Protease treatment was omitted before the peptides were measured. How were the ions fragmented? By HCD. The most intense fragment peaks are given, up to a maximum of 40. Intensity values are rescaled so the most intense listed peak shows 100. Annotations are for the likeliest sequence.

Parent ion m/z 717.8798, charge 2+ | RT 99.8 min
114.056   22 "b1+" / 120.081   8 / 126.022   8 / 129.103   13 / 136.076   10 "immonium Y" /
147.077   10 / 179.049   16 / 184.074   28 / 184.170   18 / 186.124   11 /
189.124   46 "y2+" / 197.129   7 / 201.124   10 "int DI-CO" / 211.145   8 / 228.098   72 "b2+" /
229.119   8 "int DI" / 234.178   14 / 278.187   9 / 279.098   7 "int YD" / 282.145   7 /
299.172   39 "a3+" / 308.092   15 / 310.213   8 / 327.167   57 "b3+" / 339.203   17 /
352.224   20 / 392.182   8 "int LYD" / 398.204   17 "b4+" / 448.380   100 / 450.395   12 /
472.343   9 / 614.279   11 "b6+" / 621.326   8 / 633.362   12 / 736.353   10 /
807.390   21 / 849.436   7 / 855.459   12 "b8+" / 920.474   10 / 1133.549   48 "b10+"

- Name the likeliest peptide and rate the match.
  (ac)-ANVADTKLYDILG
Certainty: 99%

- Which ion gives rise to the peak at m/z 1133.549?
  It is b10+ at m/z 1133.549: the first 10 residues (ANVADTKLYD), charge 1+.

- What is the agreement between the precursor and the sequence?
  m/z calculated: 717.8774. Resulting error: +3.4 ppm.

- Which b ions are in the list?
  b1, b2, b3, b4, b6, b8 and b10.